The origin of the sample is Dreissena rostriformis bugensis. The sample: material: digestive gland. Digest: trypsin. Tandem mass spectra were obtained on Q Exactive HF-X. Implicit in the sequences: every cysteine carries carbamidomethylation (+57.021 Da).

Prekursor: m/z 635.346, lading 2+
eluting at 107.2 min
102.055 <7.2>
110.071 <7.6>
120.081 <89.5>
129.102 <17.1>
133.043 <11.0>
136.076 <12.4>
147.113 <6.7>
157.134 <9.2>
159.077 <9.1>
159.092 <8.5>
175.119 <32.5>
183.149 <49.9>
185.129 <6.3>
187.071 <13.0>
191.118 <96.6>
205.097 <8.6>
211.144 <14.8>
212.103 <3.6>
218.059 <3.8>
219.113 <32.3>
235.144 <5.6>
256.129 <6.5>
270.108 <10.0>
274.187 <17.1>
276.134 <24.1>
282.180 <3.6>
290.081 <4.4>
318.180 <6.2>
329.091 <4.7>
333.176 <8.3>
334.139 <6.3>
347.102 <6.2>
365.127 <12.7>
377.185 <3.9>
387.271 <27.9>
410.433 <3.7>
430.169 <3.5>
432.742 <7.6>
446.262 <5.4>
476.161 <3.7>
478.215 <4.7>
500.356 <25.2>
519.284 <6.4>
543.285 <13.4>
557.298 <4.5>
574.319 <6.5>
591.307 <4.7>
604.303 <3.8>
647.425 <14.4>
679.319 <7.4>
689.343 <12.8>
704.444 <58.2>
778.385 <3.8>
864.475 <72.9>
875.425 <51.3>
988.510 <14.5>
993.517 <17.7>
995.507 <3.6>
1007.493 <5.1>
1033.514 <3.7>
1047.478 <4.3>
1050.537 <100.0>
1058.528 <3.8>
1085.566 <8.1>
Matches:
- IAPIWDQLGEK: 0.90
Formula: C59H92N14O17
Theoretical neutral mass: 1268.6765 Da
Protein: Protein disulfide-isomerase (DPMN_032325, A0A9D4M3R1)
Residues whose order the peaks leave open: I1-A2, G9-E10
Matched peaks:
- 102.055: imm. E
- 129.102: y1-H2O
- 147.113: y1
- 157.134: a2
- 159.092: imm. W
- 185.129: b2
- 282.180: b3
- 333.176: y3
- 446.262: y4
- 543.285: y9++
- 557.298: y5-NH3
- 574.319: y5
- 689.343: y6
- 875.425: y7
- 988.510: y8
- 1085.566: y9